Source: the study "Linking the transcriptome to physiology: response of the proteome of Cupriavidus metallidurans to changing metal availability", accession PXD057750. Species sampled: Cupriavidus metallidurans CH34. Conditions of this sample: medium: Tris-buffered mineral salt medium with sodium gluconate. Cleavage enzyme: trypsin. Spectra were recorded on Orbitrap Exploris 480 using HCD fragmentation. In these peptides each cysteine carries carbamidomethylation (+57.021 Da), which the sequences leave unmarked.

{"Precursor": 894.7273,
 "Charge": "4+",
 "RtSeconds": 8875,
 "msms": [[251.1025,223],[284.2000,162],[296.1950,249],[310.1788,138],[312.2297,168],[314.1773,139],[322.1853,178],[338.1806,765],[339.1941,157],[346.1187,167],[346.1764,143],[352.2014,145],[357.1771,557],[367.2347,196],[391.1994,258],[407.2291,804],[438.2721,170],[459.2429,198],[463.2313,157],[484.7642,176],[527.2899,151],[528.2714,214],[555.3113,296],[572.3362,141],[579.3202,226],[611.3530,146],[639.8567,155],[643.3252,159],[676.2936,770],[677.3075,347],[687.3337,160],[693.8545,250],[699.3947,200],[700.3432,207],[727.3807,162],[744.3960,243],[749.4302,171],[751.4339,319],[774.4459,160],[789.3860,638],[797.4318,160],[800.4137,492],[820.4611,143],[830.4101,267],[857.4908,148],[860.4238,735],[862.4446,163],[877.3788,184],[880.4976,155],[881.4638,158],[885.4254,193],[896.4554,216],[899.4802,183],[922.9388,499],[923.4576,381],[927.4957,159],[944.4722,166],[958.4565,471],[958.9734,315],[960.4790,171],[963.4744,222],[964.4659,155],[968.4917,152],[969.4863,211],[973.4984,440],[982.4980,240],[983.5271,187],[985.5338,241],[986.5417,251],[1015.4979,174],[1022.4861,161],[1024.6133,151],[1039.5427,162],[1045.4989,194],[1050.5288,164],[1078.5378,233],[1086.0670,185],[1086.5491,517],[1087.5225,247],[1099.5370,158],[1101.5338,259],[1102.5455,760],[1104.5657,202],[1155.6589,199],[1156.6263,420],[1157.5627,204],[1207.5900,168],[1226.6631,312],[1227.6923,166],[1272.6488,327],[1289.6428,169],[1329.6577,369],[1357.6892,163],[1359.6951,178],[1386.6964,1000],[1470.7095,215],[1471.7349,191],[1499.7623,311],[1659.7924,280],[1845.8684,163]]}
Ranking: {"VVIDQIEGGAKPVVAAIAGQCLGGGLELALGCHFR": "99%"}
Mods: only the fixed ones
Monoisotopic mass: 3574.8752 Da
Intensity explained: 39%
Backbone bonds with an ion: 20 of 34
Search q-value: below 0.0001
Protein: Multifunctional: 3-hydroxybutyryl-CoA epimerase, delta(3)-cis-delta(2)-trans-enoyl-CoA isomerase, enoyl-CoA hydratase (N-terminal) 3-hydroxyacyl-CoA dehydrogenase (C-terminal) (fadB, Q1LEI2)
Precursor neutral mass: 3574.880 Da
Order not fixed by the main ion series: V1-I3, D4-Q5, I6-E7, G8-V14, G19-Q20, G25-L26, G31-C32, F34-R35
Peak labels: y13 (1386.6964), y5 (676.2936), y9 (1102.5455), y7 (860.4238), y6 (789.3860), internal IDQ (357.1771), y17++ (922.9388), y18++ (958.4565), y8 (973.4984), y12 (1329.6577), y11 (1272.6488), y14 (1499.7623), b5 (555.3113), y15 (1659.7924), y15++ (830.4101), y13++ (693.8545), internal PVV (296.1950), y3 (459.2429), internal PVVA (367.2347), y16-H2O++ (885.4254), y21++ (1086.0670), y2 (322.1853), internal PVVAA (438.2721), b3 (312.2297), internal GQC (346.1187), y20++ (1050.5288), b16++ (774.4459), b7 (797.4318), b18-H2O++ (857.4908)